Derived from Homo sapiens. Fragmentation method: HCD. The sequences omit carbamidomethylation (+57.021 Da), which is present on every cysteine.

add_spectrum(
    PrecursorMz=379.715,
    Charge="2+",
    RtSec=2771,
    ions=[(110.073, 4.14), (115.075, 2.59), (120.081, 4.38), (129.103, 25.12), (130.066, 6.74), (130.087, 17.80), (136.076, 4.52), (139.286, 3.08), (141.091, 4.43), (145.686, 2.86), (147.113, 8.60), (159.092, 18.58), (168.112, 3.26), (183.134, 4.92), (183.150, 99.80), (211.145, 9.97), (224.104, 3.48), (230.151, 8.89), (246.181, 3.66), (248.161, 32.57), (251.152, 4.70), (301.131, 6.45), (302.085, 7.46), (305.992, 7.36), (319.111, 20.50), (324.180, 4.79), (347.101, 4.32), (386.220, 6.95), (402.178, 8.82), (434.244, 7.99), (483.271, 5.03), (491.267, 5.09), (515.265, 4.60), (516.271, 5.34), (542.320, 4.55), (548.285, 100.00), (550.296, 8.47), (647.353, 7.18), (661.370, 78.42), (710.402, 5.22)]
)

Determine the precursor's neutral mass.
757.415 Da, obtained as 2 × (m/z − 1.00728).

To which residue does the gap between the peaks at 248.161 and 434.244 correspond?
The separation is 186.083, consistent with tryptophan (W) at residue mass 186.079.

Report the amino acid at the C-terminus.
The residue is lysine (K).

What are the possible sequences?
{"PLGGWTK": "99%"}

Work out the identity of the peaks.
y1-H2O (129.103) | y1-NH3 (130.087) | y1 (147.113) | imm W (159.092) | a2 (183.150) | b2 (211.145) | y2-H2O (230.151) | y2 (248.161) | int(GGW) (301.131) | int(GGWT) (402.178) | y3 (434.244) | y4 (491.267) | y5 (548.285) | y6 (661.370)